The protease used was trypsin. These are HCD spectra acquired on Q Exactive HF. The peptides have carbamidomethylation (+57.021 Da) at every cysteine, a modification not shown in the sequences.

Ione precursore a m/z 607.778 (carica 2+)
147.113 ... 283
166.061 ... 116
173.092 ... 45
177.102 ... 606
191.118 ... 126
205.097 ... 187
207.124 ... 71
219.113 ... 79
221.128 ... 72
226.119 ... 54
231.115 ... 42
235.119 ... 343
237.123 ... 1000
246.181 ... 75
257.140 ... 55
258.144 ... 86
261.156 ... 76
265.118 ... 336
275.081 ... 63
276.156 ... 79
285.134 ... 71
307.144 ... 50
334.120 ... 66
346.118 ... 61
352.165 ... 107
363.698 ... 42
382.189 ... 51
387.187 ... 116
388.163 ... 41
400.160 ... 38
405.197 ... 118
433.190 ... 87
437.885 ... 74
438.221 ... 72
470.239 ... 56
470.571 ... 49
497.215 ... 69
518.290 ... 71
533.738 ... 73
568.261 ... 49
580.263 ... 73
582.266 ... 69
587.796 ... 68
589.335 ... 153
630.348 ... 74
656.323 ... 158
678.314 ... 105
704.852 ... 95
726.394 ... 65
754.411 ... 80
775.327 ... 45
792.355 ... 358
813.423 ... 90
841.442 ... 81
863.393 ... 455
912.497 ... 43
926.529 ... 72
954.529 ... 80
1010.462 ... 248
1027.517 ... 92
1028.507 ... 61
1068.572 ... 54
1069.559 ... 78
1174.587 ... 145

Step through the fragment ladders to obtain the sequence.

Neutral precursor mass: 1213.541 Da, from m/z 607.778 at charge 2+.

y fragments, read from the C-terminus, starting with one water and one proton (19.018):
y1 147.113: +128.095 = K
y2 276.156: +129.043 = E
y3 405.197: +129.041 = E
y5 678.314: +273.117 = tentatively C(+57.02) + L/I, or S + W, order unknown
y6 792.355: +114.041 = N
y7 863.393: +71.038 = A
y8 1010.462: +147.069 = F
Gap between the last y ion and the whole peptide (MH+): 204.09 = tentatively F + G, order unknown

Take a proton (1.007) as the start and read the b series from the N-terminus:
b2 205.097: +204.090 = tentatively F + G, order unknown
b3 352.165: +147.068 = F

What the steps support is [204.090]FAN[273.117]EEK; they leave the rest open.

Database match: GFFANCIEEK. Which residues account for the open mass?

GF accounts for the 204.090 gap (calc. 204.090).
C(cam)I accounts for the 273.117 gap (calc. 273.115).
Peptide mass: 1213.544 Da (calculated).

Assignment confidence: 99%
Marked peaks: 147.113 y1, 276.156 y2, 405.197 y3, 678.314 y5, 792.355 y6, 863.393 y7, 1010.462 y8, 205.097 b2, 352.165 b3, 258.144 y2-H2O, 387.187 y3-H2O, 775.327 y6-NH3, 388.163 y6-NH3(2+), 497.215 y8-NH3(2+), 177.102 a2, 346.118 internal ANC